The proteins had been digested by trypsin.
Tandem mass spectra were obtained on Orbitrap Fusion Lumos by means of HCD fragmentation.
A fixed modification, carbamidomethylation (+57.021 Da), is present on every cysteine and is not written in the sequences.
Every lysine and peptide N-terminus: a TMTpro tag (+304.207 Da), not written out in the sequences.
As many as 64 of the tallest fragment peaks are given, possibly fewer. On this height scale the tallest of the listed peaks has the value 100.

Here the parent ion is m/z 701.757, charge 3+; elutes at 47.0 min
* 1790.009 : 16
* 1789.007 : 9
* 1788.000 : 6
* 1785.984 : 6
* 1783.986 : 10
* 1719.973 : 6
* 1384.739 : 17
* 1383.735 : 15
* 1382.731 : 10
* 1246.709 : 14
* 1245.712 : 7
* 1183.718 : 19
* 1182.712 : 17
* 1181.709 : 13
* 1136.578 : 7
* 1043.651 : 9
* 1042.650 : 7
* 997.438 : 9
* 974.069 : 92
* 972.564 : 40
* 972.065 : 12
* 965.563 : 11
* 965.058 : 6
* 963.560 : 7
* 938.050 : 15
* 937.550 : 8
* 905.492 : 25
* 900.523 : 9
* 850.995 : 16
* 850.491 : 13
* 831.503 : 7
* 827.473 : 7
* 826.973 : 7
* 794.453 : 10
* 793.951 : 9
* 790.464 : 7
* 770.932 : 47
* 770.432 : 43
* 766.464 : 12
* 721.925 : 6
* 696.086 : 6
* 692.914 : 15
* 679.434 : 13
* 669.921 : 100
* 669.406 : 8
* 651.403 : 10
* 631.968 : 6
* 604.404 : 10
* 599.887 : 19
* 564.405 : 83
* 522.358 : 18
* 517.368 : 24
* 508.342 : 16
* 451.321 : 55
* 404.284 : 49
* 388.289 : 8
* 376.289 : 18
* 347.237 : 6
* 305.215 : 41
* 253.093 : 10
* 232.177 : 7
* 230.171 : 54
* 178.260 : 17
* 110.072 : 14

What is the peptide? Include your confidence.
VLSGEDKSN[Deamidated]IK
Reliability: near certain, 99%

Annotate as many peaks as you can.
| m/z | ion |
|---|---|
| 305.22 | tag ion |
| 376.29 | a1 |
| 404.28 | b1 |
| 451.32 | y1 |
| 517.37 | b2 |
| 564.41 | y2 |
| 599.89 | y5^2 |
| 604.40 | b3 |
| 669.41 | b7^2 |
| 679.43 | y3 |
| 696.09 | precursor-NH3^3 |
| 721.93 | y7^2 |
| 766.46 | y4 |
| 770.43 | b9^2 |
| 770.93 | b9^2 iso1 |
| 790.46 | b5 |
| 793.95 | y9^2 |
| 794.45 | y9^2 iso1 |
| 826.97 | b10^2 |
| 827.47 | b10^2 iso1 |
| 850.49 | y10^2 |
| 851.00 | y10^2 iso1 |
| 905.49 | b6 |

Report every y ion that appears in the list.
y1, y2, y3, y4, y5, y7, y9 and y10.

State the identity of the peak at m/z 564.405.
The ion y2 gives the peak at m/z 564.405; it corresponds to the last 2 residues (IK), charge 1+.